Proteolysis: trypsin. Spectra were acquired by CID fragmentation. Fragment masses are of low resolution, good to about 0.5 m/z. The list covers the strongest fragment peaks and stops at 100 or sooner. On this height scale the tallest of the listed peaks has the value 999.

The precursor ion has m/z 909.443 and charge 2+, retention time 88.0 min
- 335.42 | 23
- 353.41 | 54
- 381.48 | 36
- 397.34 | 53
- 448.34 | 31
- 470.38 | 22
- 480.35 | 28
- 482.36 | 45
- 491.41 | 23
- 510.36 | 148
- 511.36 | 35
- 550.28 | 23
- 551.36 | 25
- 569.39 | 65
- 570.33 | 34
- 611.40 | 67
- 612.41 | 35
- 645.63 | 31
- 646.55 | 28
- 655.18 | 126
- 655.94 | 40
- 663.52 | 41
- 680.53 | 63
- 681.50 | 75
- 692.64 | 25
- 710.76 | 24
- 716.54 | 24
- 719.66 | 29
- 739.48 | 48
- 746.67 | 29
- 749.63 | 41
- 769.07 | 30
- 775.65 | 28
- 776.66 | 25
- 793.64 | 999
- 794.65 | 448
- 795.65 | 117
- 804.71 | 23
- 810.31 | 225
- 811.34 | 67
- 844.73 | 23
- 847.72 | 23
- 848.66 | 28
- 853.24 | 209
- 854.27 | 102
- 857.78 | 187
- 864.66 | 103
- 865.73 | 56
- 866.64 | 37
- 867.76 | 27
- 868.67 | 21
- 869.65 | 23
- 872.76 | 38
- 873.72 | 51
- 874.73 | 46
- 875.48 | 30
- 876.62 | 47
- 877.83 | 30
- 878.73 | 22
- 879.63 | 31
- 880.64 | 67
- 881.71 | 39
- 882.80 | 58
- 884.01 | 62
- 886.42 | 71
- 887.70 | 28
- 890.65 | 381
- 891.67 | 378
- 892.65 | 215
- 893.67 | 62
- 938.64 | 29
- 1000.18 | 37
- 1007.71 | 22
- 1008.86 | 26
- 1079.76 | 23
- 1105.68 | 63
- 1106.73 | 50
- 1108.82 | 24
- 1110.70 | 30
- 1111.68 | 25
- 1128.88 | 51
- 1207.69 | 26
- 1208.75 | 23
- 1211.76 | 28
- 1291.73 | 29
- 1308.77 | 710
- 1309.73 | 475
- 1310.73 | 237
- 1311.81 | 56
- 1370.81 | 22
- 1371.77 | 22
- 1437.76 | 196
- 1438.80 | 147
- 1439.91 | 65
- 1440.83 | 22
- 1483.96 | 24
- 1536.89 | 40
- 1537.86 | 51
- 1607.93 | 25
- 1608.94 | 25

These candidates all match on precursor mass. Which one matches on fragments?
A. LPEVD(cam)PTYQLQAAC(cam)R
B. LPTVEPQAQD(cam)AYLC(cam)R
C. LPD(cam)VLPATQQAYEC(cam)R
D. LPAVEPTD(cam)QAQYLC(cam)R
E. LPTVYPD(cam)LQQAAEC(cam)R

Candidate D.

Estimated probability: 0.90
Ions assigned: 448.34 (y3); 611.40 (y4); 739.48 (y5); 810.31 (y6); 938.64 (y7); 1308.77 (y10); 655.18 (y10^2+); 1437.76 (y11); 1536.89 (y12); 1607.93 (y13); 853.24 (y14^2+); 381.48 (b4); 510.36 (b5); 880.64 (b8); 1079.76 (b10); 1207.69 (b11); 1370.81 (b12); 1483.96 (b13); 1291.73 (y10-17); 353.41 (a4); 482.36 (a5); 680.53 (a7); 511.36 (b5 13C); 612.41 (y4 13C); 811.34 (y6 13C); 881.71 (b8 13C); 1208.75 (b11 13C); 1309.73 (y10 13C); 1371.77 (b12 13C); 1438.80 (y11 13C); 1608.94 (y13 13C)